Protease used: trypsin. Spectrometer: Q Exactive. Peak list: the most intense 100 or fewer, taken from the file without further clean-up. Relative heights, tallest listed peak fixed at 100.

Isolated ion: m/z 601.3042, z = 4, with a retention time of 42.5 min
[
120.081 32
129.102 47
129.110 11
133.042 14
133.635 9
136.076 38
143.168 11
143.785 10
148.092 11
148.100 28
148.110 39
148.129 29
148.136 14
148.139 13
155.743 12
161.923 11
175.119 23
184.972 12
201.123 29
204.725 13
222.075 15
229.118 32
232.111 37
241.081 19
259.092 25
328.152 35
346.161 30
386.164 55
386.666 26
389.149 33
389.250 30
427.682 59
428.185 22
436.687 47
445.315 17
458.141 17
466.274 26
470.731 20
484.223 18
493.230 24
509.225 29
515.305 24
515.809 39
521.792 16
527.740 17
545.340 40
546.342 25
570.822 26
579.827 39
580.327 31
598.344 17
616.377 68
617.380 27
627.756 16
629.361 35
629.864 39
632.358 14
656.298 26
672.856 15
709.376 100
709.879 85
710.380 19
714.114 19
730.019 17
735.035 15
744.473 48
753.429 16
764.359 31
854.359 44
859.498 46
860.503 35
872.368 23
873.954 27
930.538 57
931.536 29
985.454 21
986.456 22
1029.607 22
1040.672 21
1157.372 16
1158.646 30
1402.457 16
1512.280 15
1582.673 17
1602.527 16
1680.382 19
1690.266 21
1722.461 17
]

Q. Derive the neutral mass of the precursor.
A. The value is 2401.188 Da, the product of (m/z − 1.00728) and 4.

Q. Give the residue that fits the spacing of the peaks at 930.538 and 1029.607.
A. The spacing comes out at 99.069. That corresponds to valine (V), residue mass 99.068.

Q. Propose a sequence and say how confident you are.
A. HAHYFDTLC[+57.0215]VEVADKAGVLTR
Match probability: 99%

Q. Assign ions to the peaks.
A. y1 (175.119); y3 (389.250); y5 (545.340); y6 (616.377); y7 (744.473); y8 (859.498); y9 (930.538); y10 (1029.607); y10^2 (515.305); y11 (1158.646); y11^2 (579.827); y12^2 (629.361); y13^2 (709.376); y16^2 (873.954); b3 (346.161); b4 (509.225); b5 (656.298); b6^2 (386.164); b7 (872.368); b7^2 (436.687); b8 (985.454); b8^2 (493.230); y11-H2O^2 (570.822); b3-H2O (328.152); b7-H2O (854.359); b7-H2O^2 (427.682); b8-H2O^2 (484.223); internal VE-CO (201.123); internal VE (229.118); internal C[+57.0215]VE (389.149); F immonium (120.081); C(cam) immonium (133.042); Y immonium (136.076); b6^2 isotope (386.666); b7-H2O^2 isotope (428.185); y5 isotope (546.342); y11^2 isotope (580.327); y6 isotope (617.380); y12^2 isotope (629.864); y13^2 isotope (709.879); y13^2 2nd isotope (710.380); y8 isotope (860.503); y9 isotope (931.536); b8 isotope (986.456)

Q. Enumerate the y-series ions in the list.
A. y1, y3, y5, y6, y7, y8, y9, y10, y11, y12, y13 and y16.

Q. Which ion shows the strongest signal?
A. m/z 709.376 is y13^2: the last 13 residues (CVEVADKAGVLTR), charge 2+.

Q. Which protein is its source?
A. Glycine dehydrogenase (decarboxylating) (gcvP, P33195), residues 384 to 404.

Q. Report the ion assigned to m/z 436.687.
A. The peak at m/z 436.687 belongs to b7^2, i.e. the first 7 residues (HAHYFDT), charge 2+.